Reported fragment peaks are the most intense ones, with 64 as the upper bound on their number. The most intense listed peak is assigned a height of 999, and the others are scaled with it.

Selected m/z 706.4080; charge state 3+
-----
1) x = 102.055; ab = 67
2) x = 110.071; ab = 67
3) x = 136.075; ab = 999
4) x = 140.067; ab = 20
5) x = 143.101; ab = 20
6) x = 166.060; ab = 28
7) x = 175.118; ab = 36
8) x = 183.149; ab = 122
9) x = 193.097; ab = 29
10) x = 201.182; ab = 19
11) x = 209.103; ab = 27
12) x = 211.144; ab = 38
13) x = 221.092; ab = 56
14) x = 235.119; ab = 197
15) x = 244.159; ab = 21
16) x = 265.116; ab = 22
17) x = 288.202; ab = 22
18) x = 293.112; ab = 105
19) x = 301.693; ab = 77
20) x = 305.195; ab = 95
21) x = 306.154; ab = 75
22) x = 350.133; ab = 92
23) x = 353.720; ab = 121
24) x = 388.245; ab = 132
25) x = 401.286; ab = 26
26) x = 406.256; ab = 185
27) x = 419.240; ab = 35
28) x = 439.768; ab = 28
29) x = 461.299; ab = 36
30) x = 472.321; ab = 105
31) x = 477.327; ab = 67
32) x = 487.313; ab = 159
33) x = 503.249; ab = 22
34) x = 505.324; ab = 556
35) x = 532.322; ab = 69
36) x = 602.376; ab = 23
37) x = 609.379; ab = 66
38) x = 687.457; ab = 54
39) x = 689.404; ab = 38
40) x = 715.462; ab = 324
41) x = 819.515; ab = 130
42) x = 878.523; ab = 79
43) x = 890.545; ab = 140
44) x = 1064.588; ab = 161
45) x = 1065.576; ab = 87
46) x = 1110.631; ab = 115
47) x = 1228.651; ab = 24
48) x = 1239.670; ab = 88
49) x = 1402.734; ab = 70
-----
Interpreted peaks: y1 +R (175.118); y2 +L (288.202); y3 +I (401.286); y4 +A (472.321); y5 +H (609.379); y5^2 (305.195); y6^2 +P (353.720); y7 +L (819.515); y8 +A (890.545); y10 +GY (1110.631); y11 +E (1239.670); y12 +Y (1402.734); b1 +[iTRAQ8plex]-T (406.256); b2 +V (505.324); b3 +P (602.376); b4 +I (715.462); b5 +Y (878.523); b7 +EG (1064.588); y6-NH3 (689.404); b2-H2O (487.313); a2 (477.327); PI-CO internal (183.149); GY-CO internal (193.097); HA internal (209.103); PI internal (211.144); GY internal (221.092); PH internal (235.119); YE-CO internal (265.116); YE internal (293.112); PHA internal (306.154); YEG internal (350.133); ALPH internal (419.240); PIYE internal (503.249); PHAIL internal (532.322); E immonium (102.055); H immonium (110.071); Y immonium (136.075)
Rank 1: [iTRAQ8plex]-TVPIYEGYALPHAILR
Chance of being right: 99%
Alternative assignments: none in contention
Molecular formula: C93[13C]7H157N24[15N]O25; Monoisotopic mass: 2116.1988 Da; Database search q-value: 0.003; Measured neutral mass: 2116.202 Da; Residues the ladder does not order: none

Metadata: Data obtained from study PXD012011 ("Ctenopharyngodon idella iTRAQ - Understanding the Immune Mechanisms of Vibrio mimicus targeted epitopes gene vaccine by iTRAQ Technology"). Species: Ctenopharyngodon idella. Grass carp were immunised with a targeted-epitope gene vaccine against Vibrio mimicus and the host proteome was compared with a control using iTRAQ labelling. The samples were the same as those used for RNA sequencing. Enzyme used for proteolysis: trypsin. The experiment used Q Exactive as its mass spectrometer.